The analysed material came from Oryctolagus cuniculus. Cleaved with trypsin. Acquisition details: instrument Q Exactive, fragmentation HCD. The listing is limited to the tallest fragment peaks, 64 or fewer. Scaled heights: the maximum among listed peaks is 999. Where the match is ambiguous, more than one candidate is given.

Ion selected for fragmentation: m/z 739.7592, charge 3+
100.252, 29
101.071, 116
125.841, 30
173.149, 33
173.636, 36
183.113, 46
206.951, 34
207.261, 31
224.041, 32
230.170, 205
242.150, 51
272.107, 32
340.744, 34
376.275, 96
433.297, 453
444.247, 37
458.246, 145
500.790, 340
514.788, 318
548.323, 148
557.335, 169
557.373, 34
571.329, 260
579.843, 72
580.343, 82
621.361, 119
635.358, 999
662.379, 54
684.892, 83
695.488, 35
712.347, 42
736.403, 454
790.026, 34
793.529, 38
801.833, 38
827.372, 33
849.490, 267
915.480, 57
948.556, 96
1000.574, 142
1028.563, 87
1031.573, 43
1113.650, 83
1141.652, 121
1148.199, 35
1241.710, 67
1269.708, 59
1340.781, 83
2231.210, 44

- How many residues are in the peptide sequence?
  A total of 17 residues.

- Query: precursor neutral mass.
  The calculation (m/z − 1.00728) × 3 returns 2216.256 Da.

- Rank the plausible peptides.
  [TMT6plex]-NRPSSGSLIQVITSDGK[TMT6plex] 0.99

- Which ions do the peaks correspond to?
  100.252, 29 [?]
101.071, 116 [Imm-Q]
125.841, 30 [?]
173.149, 33 [?]
173.636, 36 [?]
183.113, 46 [?]
206.951, 34 [?]
207.261, 31 [?]
224.041, 32 [?]
230.170, 205 [cleaved tag]
242.150, 51 [b2-NH3^2]
272.107, 32 [?]
340.744, 34 [?]
376.275, 96 [y1]
433.297, 453 [y2]
444.247, 37 [?]
458.246, 145 [b7^2]
500.790, 340 [?]
514.788, 318 [b8^2]
548.323, 148 [y3]
557.335, 169 [?]
557.373, 34 [?]
571.329, 260 [b9^2]
579.843, 72 [?]
580.343, 82 [b3-NH3]
621.361, 119 [?]
635.358, 999 [y4]
662.379, 54 [?]
684.892, 83 [b11^2]
695.488, 35 [?]
712.347, 42 [?]
736.403, 454 [y5]
790.026, 34 [?]
793.529, 38 [?]
801.833, 38 [?]
827.372, 33 [?]
849.490, 267 [y6]
915.480, 57 [b7]
948.556, 96 [y7]
1000.574, 142 [a8]
1028.563, 87 [b8]
1031.573, 43 [?]
1113.650, 83 [a9]
1141.652, 121 [b9]
1148.199, 35 [?]
1241.710, 67 [a10]
1269.708, 59 [b10]
1340.781, 83 [?]
2231.210, 44 [?]

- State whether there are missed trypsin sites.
  None were missed.

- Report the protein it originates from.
  Dihydropteridine reductase (QDPR, A0A5F9CG74), residues 223 to 239 (other genes whose proteins hold it: 1).